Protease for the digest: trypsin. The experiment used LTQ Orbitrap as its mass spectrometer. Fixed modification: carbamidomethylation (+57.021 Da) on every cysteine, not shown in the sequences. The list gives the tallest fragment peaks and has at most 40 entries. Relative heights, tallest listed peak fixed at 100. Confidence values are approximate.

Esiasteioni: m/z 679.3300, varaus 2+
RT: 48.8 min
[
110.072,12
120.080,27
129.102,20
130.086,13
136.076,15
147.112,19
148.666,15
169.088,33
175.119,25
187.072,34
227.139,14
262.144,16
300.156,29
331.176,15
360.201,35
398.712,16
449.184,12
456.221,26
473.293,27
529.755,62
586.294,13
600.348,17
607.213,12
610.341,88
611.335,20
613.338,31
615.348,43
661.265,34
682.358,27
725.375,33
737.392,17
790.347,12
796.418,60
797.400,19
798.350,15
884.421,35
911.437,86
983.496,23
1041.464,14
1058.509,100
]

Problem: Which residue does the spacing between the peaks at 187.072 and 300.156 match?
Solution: They sit 113.084 apart, and that matches leucine or isoleucine (L/I) (residue mass 113.084).

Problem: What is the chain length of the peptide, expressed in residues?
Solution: 12 residues.

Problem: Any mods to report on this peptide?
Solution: No reportable modification.

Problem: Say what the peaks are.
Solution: immonium H (110.072), immonium F (120.080), y1 (175.119), b2 (187.072), b3 (300.156), y3 (360.201), y7²⁺ (398.712), y8²⁺ (456.221), y9²⁺ (529.755), y10²⁺ (586.294), y5 (610.341), y6 (725.375), y7 (796.418), y8 (911.437), y9-NH3 (1041.464), y9 (1058.509)

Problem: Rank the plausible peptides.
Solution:
* GEIFDADHIANR (near certain, 99%)

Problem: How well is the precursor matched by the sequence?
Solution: Against the calculated m/z of 679.3284, the error is +2.4 ppm.

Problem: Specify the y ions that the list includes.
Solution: y1, y3, y5, y6, y7, y8, y9 and y10.

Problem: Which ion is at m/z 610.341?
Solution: At m/z 610.341 the ion is y5, which denotes the last 5 residues (HIANR), charge 1+.

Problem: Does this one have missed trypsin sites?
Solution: None were missed.